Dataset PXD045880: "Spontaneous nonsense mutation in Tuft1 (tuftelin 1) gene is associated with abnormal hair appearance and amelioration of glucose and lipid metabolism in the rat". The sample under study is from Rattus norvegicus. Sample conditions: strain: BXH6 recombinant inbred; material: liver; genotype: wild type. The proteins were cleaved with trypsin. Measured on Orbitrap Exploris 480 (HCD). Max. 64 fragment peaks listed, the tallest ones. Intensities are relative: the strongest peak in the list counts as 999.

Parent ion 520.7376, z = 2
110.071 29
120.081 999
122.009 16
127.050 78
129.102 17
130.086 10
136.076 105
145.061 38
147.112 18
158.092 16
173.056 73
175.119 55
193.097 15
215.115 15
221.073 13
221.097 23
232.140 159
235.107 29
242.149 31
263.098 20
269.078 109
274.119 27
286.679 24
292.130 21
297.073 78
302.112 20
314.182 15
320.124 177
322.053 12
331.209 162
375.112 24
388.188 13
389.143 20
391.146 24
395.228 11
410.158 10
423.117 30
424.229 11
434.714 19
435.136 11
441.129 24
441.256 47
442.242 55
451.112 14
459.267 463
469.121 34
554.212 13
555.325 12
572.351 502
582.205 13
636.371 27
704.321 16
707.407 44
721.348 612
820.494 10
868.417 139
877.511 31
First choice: GDFC(mmts)IQVGR, 0.99
Modifications: methylthio (MMTS) blocking on C4; Chemical formula: C43H69N13O13S2; Mass error: +2.6 ppm; Intensity explained: 86%; Backbone bonds with an ion: 7 of 8; Residues whose order the peaks leave open: G1-D2
Peak assignments: {"120.081": "F immonium", "145.061": "a2", "158.092": "y1-17", "173.056": "b2", "175.119": "y1", "215.115": "y2-17", "232.140": "y2", "242.149": "internal IQ", "269.078": "internal FC(mmts)-28", "286.679": "y5^2", "292.130": "a3", "297.073": "internal FC(mmts)", "302.112": "b3-18", "314.182": "y3-17", "320.124": "b3", "331.209": "y3", "391.146": "internal C(mmts)IQ", "410.158": "internal FC(mmts)I", "434.714": "y7^2", "441.129": "a4", "441.256": "y4-18", "442.242": "y4-17", "451.112": "b4-18", "459.267": "y4", "469.121": "b4", "554.212": "a5", "555.325": "y5-17", "572.351": "y5", "582.205": "b5", "704.321": "y6-17", "721.348": "y6", "868.417": "y7"}